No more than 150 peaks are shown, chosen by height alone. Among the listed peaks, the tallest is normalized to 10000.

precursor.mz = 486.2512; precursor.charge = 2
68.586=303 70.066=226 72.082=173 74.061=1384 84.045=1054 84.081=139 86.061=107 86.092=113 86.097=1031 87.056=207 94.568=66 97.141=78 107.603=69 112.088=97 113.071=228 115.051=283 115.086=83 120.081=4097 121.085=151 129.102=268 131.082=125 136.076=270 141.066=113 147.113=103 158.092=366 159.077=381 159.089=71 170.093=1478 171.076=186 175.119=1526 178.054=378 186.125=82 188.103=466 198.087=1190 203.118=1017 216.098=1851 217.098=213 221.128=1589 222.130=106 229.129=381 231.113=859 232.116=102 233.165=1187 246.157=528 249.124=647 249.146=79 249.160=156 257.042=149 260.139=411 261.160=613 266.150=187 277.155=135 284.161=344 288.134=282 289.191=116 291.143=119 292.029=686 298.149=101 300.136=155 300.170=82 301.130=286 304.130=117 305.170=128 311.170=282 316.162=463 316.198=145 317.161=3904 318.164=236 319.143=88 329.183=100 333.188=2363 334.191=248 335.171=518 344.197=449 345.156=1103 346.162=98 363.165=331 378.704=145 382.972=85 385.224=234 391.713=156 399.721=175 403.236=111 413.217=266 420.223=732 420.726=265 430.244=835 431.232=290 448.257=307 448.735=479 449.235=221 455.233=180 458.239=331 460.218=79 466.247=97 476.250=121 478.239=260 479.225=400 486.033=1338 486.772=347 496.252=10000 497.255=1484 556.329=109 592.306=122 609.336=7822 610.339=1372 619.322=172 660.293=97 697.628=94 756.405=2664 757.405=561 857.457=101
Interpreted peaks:
175.12,y1 +R
246.16,y2 +A
333.19,y3 +S
496.25,y4 +Y
609.34,y5 +L
305.17,y5²⁺
756.41,y6 +F
378.70,y6²⁺
857.46,y7 +T
115.05,b2 +GG
216.10,b3 +T
363.17,b4 +F
476.25,b5 +L
158.09,y1-NH3
229.13,y2-NH3
316.16,y3-NH3
478.24,y4-H2O
479.23,y4-NH3
592.31,y5-NH3
420.22,y7-H2O²⁺
448.74,y8-H2O²⁺
198.09,b3-H2O
345.16,b4-H2O
458.24,b5-H2O
87.06,a2
188.10,a3
335.17,a4
448.26,a5
131.08,internal GT-CO
141.07,internal GT-H2O
159.08,internal GT
221.13,internal TF-CO
231.11,internal TF-H2O
233.17,internal FL-CO
249.12,internal TF
249.16,internal LY-CO
261.16,internal FL
277.16,internal LY
74.06,immonium T
86.10,immonium L/I
112.09,immonium R-NH3
120.08,immonium F
136.08,immonium Y
121.09,immonium F M+1
222.13,internal TF-CO M+1
232.12,internal TF-H2O M+1
334.19,y3 M+1
346.16,b4-H2O M+1
420.73,y7-H2O²⁺ M+1
449.24,y8-H2O²⁺ M+1
497.26,y4 M+1
610.34,y5 M+1
757.41,y6 M+1
Sequence: GGTFLYSAR, 0.99
Modifications: none
Chemical formula: C44H66N12O13
Calculated monoisotopic mass: 970.4872 Da
Error: +0.6 ppm
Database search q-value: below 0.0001
Protein's organism: Staphylococcus aureus
Precursor neutral mass: 970.488 Da
Stretches of unproven order: none

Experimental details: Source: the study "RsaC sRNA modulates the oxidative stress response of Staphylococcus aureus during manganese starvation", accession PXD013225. Sample organism: Staphylococcus aureus. Proteins were proteolysed with trypsin.